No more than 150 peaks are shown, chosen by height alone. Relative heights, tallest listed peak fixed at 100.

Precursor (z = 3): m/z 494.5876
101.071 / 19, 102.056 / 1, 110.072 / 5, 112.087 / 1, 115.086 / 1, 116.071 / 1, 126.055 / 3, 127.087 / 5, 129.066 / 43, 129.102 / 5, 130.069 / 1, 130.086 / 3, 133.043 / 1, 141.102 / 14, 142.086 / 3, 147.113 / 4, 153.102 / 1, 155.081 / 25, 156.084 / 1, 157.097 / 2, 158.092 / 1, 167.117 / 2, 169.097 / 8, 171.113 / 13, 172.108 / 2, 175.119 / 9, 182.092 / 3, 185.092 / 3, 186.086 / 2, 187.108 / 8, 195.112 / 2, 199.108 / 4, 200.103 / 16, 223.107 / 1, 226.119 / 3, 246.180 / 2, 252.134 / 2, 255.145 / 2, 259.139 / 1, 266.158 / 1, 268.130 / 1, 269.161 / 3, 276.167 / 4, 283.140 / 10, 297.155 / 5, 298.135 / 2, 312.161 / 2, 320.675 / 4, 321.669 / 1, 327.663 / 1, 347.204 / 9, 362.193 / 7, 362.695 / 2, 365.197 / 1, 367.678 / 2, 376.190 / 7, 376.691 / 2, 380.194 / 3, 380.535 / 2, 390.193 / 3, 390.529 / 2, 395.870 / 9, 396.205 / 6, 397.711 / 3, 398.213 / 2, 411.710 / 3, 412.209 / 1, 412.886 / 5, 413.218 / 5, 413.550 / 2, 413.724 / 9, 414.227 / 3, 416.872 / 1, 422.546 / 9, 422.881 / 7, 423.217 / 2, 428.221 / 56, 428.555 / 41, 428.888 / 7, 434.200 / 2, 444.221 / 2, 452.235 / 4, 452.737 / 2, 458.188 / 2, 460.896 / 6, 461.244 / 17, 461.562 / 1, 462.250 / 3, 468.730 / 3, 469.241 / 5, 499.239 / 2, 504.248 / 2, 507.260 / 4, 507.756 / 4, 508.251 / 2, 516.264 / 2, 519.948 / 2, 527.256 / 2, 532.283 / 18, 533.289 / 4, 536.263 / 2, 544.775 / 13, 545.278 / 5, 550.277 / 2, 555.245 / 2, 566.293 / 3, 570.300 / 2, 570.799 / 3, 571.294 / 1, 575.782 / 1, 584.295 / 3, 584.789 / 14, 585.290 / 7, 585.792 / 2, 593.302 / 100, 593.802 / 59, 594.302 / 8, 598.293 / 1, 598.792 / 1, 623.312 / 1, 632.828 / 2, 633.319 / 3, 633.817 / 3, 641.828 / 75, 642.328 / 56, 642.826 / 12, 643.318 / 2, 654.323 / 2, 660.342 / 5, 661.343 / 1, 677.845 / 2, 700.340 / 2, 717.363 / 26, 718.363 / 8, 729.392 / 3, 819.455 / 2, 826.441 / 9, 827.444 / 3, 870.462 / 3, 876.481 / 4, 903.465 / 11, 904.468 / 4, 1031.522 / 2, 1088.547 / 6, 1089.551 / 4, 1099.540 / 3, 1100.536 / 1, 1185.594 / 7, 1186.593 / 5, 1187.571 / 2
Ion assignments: 175.119 y(1)+, 276.167 y(2)+, 347.204 y(3)+, 461.244 y(4)+, 532.283 y(5)+, 660.342 y(6)+, 717.363 y(7)+, 903.465 y(8)+, 452.235 y(8)++, 1031.522 y(9)+, 516.264 y(9)++, 1088.547 y(10)+, 544.775 y(10)++, 1185.594 y(11)+, 593.302 y(11)++, 641.828 y(12)++, 428.221 y(12)+++, 129.066 b(2)+, 200.103 b(3)+, 297.155 b(4)+, 411.710 b(9)++, 654.323 b(14)++, 158.092 y(1)-NH3+, 259.139 y(2)-NH3+, 444.221 y(4)-NH3+, 643.318 y(6)-NH3+, 321.669 y(6)-H2O++, 700.340 y(7)-NH3+, 507.260 y(9)-H2O++, 507.756 y(9)-NH3++, 536.263 y(10)-NH3++, 584.295 y(11)-H2O++, 584.789 y(11)-NH3++, 632.828 y(12)-H2O++, 633.319 y(12)-NH3++, 182.092 b(3)-H2O+, 101.071 a(2)+, 172.108 a(3)+, 269.161 a(4)+, 127.087 PG-CO internal, 141.102 AP-CO internal, 155.081 PG internal, 167.117 PP-CO internal, 169.097 AP internal, 186.086 GQ internal, 195.112 PP internal, 252.134 PPG internal, 283.140 PGQ internal, 380.194 PPGQ internal, 469.241 PGQK(cm) internal, 566.293 PPGQK(cm) internal, 623.312 PPGQK(cm)G internal, 112.087 imm R-NH3, 130.069 b(2)+ isotope, 156.084 PG internal isotope, 412.209 b(9)++ isotope, 428.555 y(12)+++ isotope, 428.888 y(12)+++ 2nd isotope, 452.737 y(8)++ isotope, 462.250 y(4)+ isotope, 533.289 y(5)+ isotope, 545.278 y(10)++ isotope, 585.290 y(11)-NH3++ isotope, 585.792 y(11)-NH3++ 2nd isotope, 593.802 y(11)++ isotope, 594.302 y(11)++ 2nd isotope, 633.817 y(12)-NH3++ isotope, 642.328 y(12)++ isotope, 642.826 y(12)++ 2nd isotope, 661.343 y(6)+ isotope, 718.363 y(7)+ isotope, 904.468 y(8)+ isotope, 1089.551 y(10)+ isotope, 1186.593 y(11)+ isotope
Shortlist:
1. GAAPPGQK(cm)GQANATR 75%
Precursor neutral mass: 1480.741 Da

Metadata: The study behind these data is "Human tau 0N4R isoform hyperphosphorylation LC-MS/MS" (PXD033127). The sample was obtained from Homo sapiens. Sample details: material: recombinant tau 0N4R protein; genotype: wild type tau; treatment: PKA then GSK-3beta phosphorylation. Enzyme: trypsin. MS used: Q Exactive.